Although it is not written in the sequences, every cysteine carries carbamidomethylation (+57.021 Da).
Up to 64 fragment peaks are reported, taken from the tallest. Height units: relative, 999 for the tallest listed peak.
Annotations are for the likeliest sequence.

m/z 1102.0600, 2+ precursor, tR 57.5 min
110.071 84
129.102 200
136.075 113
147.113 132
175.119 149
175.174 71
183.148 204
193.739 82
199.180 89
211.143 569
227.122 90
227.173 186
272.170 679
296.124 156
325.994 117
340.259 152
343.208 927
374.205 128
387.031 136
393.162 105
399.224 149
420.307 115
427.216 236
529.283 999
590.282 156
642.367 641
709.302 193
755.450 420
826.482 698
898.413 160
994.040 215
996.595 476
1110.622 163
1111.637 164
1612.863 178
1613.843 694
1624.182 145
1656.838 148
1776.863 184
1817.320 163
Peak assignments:
- y1 +R, 175.119
- y2 +P, 272.170
- y3 +A, 343.208
- y4 +W, 529.283
- y5 +L, 642.367
- y6 +L, 755.450
- y7 +A, 826.482
- y9 +GI, 996.595
- y10 +N(+0.98), 1111.637
- y15, 1613.843
- y16 +Y, 1776.863
- b4, 427.216
- b5 +Y, 590.282
- b3-H2O, 296.124
- a4, 399.224
- int(PL-CO), 183.148
- int(LL-CO), 199.180
- int(PL), 211.143
- int(LL), 227.173
- int(PLY), 374.205
- Y immonium, 136.075
Call: DTPLYTDNTAN(+0.98)GIALLWAPR
Reliability: tentative
Not ruled out: DTPLYTDNTANGIALLWAPR as its M+1 isotope, speculative; DTPLYTDN(+0.98)TANGIALLWAPR, speculative

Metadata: Sample: Homo sapiens. The proteins were cleaved with trypsin. Acquired with HCD fragmentation.